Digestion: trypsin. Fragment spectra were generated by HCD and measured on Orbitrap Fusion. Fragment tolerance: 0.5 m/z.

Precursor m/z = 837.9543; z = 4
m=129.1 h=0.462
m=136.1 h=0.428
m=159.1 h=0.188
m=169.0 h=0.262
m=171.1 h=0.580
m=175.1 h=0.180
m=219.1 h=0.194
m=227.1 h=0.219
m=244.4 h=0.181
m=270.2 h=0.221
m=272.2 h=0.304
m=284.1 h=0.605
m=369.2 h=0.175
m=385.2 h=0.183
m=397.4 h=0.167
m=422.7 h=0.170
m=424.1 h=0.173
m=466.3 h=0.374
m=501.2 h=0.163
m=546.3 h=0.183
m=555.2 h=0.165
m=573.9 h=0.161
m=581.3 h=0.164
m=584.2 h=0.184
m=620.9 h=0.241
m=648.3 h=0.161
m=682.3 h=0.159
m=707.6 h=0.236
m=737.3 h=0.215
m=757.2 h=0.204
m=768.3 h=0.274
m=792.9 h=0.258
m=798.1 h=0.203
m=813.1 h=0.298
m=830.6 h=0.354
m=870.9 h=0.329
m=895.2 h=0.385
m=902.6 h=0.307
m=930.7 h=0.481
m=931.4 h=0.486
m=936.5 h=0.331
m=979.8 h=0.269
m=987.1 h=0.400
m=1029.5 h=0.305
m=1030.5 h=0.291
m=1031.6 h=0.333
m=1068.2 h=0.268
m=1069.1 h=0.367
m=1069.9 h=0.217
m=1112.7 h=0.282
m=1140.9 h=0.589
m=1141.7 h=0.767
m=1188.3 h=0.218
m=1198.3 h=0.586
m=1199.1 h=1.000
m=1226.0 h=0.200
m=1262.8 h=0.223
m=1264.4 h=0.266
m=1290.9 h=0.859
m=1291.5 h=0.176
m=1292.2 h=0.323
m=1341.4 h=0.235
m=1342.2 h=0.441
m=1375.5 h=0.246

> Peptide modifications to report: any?
Negative.

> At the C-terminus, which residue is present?
Arginine, i.e. R.

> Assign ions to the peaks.
Imm-Y at 136.1 | b2 at 171.1 | y1 at 175.1 | b3 at 284.1 | y3-H2O or a4 at 369.2 | b4 at 397.4 | b6 at 555.2 | y5 at 581.3 | y16+++ at 620.9 | y13++ at 757.2 | y14++ at 830.6 | y15++ at 895.2 | y16++ at 930.7 | b10-H2O at 936.5 | y17++ at 987.1 | y9 at 1029.5 | y20++ at 1140.9 | y21++ at 1198.3 | y23++ at 1290.9 | y24++ at 1341.4

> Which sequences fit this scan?
VALITGITGQDGSYLAEFLLEKGYEVHGIVR, 0.99